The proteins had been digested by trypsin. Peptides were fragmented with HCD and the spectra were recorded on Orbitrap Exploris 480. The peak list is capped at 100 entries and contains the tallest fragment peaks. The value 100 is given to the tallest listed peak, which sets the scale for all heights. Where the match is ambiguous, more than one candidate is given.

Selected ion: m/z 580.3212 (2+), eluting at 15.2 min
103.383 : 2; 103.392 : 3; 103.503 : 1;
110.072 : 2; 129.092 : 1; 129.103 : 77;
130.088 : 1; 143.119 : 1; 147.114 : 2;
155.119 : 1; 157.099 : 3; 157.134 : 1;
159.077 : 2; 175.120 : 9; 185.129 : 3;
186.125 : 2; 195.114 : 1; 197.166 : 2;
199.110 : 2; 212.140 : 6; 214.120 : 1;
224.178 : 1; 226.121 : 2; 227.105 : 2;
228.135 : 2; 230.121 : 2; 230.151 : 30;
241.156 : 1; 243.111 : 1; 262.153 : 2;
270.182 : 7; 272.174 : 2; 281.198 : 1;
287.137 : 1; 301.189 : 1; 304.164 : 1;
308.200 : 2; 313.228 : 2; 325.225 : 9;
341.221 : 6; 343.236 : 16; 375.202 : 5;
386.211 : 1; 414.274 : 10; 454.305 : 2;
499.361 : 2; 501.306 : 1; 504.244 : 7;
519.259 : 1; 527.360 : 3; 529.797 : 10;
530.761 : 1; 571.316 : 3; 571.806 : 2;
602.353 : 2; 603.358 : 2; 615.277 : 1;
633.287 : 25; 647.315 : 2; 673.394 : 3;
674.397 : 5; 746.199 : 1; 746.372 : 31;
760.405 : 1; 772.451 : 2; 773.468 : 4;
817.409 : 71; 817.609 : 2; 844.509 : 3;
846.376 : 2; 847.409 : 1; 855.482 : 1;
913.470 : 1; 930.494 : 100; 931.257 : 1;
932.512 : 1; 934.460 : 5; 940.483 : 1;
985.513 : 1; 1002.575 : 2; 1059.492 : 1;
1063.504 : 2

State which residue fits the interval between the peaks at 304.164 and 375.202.
Measured gap 71.038 versus residue mass 71.037: a match to alanine (A).

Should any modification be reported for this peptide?
None.

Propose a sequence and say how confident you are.
TKLAIEEAER [0.99]

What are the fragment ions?
175.120 is y1; 304.164 is y2; 375.202 is y3; 504.244 is y4; 633.287 is y5; 746.372 is y6; 817.409 is y7; 930.494 is y8; 529.797 is y9++; 230.151 is b2; 343.236 is b3; 414.274 is b4; 527.360 is b5; 287.137 is y2-NH3; 615.277 is y5-H2O; 913.470 is y8-NH3; 212.140 is b2-H2O; 325.225 is b3-H2O; 499.361 is a5; 571.316 is precursor-H2O++; 571.806 is precursor-NH3++; 157.134 is int(LA-CO); 185.129 is int(LA)

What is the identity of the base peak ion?
For m/z 930.494, the assignment is y8: the last 8 residues (LAIEEAER), charge 1+.